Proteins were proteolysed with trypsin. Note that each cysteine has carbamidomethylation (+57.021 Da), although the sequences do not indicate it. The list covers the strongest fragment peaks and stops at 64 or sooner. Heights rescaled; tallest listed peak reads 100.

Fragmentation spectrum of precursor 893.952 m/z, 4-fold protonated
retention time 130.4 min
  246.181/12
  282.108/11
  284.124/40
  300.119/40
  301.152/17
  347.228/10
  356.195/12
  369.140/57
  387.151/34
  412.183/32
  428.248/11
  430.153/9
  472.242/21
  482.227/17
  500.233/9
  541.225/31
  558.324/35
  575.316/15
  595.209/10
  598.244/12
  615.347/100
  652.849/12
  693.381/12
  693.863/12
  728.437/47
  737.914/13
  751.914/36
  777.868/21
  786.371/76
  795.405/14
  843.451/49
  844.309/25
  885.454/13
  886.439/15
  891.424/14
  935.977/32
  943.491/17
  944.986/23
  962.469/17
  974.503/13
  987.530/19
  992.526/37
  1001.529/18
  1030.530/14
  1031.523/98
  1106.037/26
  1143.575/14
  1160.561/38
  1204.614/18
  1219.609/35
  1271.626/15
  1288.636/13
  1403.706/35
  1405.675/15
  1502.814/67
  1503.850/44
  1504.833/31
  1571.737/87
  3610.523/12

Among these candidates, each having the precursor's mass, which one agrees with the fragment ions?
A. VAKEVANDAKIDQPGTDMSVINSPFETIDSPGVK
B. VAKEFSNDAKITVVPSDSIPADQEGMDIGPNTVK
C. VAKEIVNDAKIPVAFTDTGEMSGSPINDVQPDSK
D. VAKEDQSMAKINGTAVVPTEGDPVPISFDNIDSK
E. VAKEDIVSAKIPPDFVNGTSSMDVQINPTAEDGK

Choose B, VAKEFSNDAKITVVPSDSIPADQEGMDIGPNTVK. b and y ions matched in the spectrum: 3 for A, 23 for B, 1 for C, 2 for D and 1 for E.

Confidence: 99%
Peak annotations:
615.347,y6
1031.523,y10
1571.737,y15
786.371,y15^2
1502.814,b14
843.451,y8
728.437,y7
284.124,internal PAD
300.119,internal PSD
1160.561,y11
992.526,b19-H2O^2
751.914,b14^2
558.324,y5
387.151,internal PSDS
935.977,b18-H2O^2
412.183,internal PADQ
541.225,internal PADQE
944.986,b18^2
777.868,y15-NH3^2
1001.529,b19^2
962.469,b9
575.316,b5
1271.626,b24^2
886.439,y17^2
891.424,b8
974.503,y9
1288.636,y12
246.181,y2
598.244,internal PADQEG
693.863,b13-NH3^2
652.849,b12^2
693.381,b13-H2O^2
282.108,internal PSD-H2O
428.248,b4
347.228,y3
500.233,internal PSDSI